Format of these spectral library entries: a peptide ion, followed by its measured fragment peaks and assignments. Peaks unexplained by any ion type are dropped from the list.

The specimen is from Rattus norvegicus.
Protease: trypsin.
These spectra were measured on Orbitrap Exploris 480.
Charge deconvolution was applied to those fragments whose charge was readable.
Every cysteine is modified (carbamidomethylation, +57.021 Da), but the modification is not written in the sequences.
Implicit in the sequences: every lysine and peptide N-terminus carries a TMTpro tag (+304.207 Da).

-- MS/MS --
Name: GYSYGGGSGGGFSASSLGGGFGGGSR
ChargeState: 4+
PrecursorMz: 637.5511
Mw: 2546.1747
115.050 93 "int(GG)"
120.080 555 "imm F"
136.075 771 "imm Y"
158.092 39 "y1-NH3"
159.076 29 "int(SA)"
172.071 35 "int(GGG)"
173.128 55 "int(SL-CO)"
175.118 66 "y1"
201.123 43 "int(SL)"
202.082 44 "int(GGS)"
259.103 69 "int(GGGS)"
305.214 62 "intact tag"
308.124 24 "int(SYG)"
362.236 56 "b1"
433.214 232 "y5"
525.298 175 "b2"
580.281 76 "y6"
594.319 280 "b3-H2O"
612.329 570 "b3"
694.325 326 "y8"
747.398 52 "a4"
751.345 1000 "y9"
775.392 282 "b4"
832.413 245 "b5"
864.429 112 "y10"
889.436 123 "b6"
946.455 60 "b7"
1038.497 105 "y12"
1091.521 27 "y13-H2O"
1204.552 58 "b11"
Match probability: 99%

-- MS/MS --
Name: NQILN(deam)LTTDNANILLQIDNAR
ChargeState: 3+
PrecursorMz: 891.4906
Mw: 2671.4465
175.118 229 "y1"
185.092 121 "int(TT-H2O)"
186.087 88 "int(NA)"
201.123 48 "int(LN(deam)-CO)"
203.102 45 "int(TT)"
227.173 65 "int(IL)"
228.133 120 "int(NI)"
229.117 51 "int(LN(deam))"
230.076 68 "int(DN)"
242.150 66 "int(QI)"
360.198 469 "y3"
419.256 139 "b1"
475.225 413 "y4"
547.314 807 "b2"
588.307 309 "y5"
632.404 113 "a3"
660.398 1000 "b3"
698.355 102 "y6-H2O"
716.366 437 "y6"
773.481 670 "b4"
829.449 725 "y7"
888.508 915 "b5"
942.534 248 "y8"
1001.597 442 "b6"
1055.617 298 "y9"
1102.642 231 "b7"
1169.660 215 "y10"
1318.717 47 "b9"
Match probability: 99%

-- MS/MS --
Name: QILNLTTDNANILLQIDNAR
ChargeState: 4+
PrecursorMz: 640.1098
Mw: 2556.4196
175.118 98 "y1"
186.087 142 "int(NA)"
200.139 78 "int(LN-CO)"
227.175 72 "int(IL)"
228.134 392 "int(LN)"
230.077 48 "int(DN)"
242.150 51 "int(LQ)"
341.217 75 "int(ILN)"
360.198 400 "y3"
433.272 885 "b1"
475.224 192 "y4"
518.360 58 "a2"
546.356 1000 "b2"
588.309 290 "y5"
659.440 332 "b3"
699.342 72 "y6-NH3"
716.366 540 "y6"
773.482 651 "b4"
829.451 798 "y7"
886.564 63 "b5"
942.535 190 "y8"
943.536 219 "y8 M+1"
Match probability: 99%

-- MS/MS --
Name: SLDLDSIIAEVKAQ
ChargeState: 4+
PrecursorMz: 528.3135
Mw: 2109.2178
147.076 402 "y1"
201.086 337 "y2-NH3"
218.113 317 "y2"
229.118 161 "int(LD)"
305.214 608 "intact tag"
316.150 144 "int(LDS)"
392.245 140 "b1"
620.356 1000 "b3"
650.411 289 "y3"
732.456 245 "y4-NH3"
848.468 382 "b5"
935.499 200 "b6"
Match probability: 99%